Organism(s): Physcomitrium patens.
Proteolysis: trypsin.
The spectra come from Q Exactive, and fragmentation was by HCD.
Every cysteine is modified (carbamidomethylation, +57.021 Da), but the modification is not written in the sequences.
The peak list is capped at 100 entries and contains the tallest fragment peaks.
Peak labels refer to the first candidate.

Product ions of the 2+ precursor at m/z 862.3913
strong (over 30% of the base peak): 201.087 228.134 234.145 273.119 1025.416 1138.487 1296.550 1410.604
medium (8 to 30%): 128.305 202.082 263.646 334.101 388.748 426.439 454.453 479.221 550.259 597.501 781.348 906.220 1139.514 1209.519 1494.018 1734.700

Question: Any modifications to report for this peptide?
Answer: The answer is no.

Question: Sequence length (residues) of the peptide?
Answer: Length: 16 residues.

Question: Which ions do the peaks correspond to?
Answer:
234.145  y2 +SK
781.348  y7
1025.416  y9 +DE
1138.487  y10 +I
1209.519  y11 +A
1296.550  y12 +S
1410.604  y13 +N
201.087  b2 +EA
202.082  int NS
228.134  int LN
273.119  int NSA

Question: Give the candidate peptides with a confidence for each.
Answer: EALNSAIDEEMTADSK
Est. probability: 99%

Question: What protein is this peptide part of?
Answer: Pyruvate dehydrogenase E1 component subunit beta (LOC112275926, A0A2K1IJE6), residues 49 to 64.